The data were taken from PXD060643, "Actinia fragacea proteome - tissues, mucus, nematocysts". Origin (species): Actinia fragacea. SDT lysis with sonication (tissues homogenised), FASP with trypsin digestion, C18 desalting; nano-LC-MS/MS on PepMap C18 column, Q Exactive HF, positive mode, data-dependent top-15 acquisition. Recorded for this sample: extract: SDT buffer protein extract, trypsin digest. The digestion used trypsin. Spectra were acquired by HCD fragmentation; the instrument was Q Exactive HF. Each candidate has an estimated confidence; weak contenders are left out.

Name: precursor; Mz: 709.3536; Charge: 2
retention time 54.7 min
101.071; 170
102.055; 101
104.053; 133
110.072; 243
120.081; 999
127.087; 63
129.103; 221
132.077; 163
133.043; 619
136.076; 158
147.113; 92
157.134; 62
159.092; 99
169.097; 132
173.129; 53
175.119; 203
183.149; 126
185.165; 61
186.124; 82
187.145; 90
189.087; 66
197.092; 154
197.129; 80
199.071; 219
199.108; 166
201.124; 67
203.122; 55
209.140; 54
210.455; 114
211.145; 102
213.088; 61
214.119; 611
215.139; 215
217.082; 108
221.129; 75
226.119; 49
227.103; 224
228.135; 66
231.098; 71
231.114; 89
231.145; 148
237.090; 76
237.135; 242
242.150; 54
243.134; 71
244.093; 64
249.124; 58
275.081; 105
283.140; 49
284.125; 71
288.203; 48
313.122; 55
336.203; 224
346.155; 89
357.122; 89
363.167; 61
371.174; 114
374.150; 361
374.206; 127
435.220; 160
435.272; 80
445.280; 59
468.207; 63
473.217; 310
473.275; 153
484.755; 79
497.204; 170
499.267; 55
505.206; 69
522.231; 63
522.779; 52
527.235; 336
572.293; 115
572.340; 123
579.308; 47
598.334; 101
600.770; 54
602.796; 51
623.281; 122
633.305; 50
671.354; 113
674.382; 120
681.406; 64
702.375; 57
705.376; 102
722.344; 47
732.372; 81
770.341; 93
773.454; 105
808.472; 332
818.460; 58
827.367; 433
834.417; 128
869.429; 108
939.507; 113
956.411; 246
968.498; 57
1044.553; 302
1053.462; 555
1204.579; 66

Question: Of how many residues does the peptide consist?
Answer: 12 amino acid residues.

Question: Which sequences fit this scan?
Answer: VNC[Carbamidomethyl]PLYVVHVMS
Conf.: 0.99
Alternative assignments: none close

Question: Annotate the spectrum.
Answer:
104.05: imm. M
110.07: imm. H
133.04: imm. C(cam)
136.08: imm. Y
186.12: a2
197.09: b2-NH3
214.12: b2
237.09: y2
336.20: int(VVH)
346.16: a3
357.12: b3-NH3
371.17: int(C[Carbamidomethyl]PL)
374.15: b3
374.21: int(PLY)
435.27: int(VVHV)
473.22: y4
473.28: int(PLYV)
499.27: int(YVVH)
522.78: y9++
572.34: int(PLYVV)
602.80: y10++
671.35: y6
834.42: y7
1044.55: y9
1204.58: y10

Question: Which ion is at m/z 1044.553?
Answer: The identity of the m/z 1044.553 peak is y9: the last 9 residues (PLYVVHVMS), charge 1+.

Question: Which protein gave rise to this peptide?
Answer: dihydropyrimidinase (LOC116307765, A0A6P8JAU8, Actinia tenebrosa), residues 240 to 251.